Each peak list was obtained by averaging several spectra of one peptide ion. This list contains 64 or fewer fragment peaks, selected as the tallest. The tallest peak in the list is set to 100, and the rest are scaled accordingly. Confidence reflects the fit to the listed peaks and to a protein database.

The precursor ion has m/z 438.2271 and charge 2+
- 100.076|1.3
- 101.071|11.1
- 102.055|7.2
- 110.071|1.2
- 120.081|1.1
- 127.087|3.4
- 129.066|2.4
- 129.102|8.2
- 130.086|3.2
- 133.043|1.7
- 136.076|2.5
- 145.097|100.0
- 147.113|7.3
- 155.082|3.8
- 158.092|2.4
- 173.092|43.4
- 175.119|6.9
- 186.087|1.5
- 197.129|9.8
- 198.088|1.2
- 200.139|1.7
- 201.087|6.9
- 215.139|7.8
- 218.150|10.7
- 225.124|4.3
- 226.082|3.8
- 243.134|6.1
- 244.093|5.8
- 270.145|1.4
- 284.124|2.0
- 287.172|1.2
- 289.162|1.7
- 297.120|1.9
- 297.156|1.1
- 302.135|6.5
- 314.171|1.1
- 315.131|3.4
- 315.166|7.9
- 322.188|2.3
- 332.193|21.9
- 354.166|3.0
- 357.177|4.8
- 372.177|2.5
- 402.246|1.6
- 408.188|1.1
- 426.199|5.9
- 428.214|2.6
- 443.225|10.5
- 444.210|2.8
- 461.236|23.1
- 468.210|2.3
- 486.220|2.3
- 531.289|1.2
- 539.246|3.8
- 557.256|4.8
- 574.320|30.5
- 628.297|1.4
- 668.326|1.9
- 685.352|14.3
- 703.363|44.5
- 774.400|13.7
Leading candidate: TAEIENAK, firm, 99%
Modified residues: none
Chemical formula: C36H62N10O15
Matched intensity: 85%
Cleavages seen: 7 of 7
Protein match: Keratin, type II cuticular Hb5 (KRT85, P78386)
Position in protein: 350-357
Order not shown by the fragments: none
Ions assigned: imm(E) = 102.055, y1-H2O = 129.102, y1-NH3 = 130.086, a2 = 145.097, y1 = 147.113, b2-H2O = 155.082, int NA-CO = 158.092, b2 = 173.092, int NA = 186.087, y2-H2O = 200.139, int AE = 201.087, int EI-CO = 215.139, y2 = 218.150, int EI-H2O = 225.124, int EN-H2O = 226.082, int EI = 243.134, int EN = 244.093, b3-H2O = 284.124, int ENA-H2O = 297.120, b3 = 302.135, int AEI = 314.171, int ENA = 315.131, y3-NH3 = 315.166, y3 = 332.193, int EIE-H2O = 354.166, int IEN = 357.177, int EIE = 372.177, int IENA = 428.214, y4-H2O = 443.225, y4-NH3 = 444.210, y4 = 461.236, int EIEN = 486.220, y5 = 574.320, y6-H2O = 685.352, y6 = 703.363, y7 = 774.400

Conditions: This one is from Homo sapiens. Fragmentation | HCD.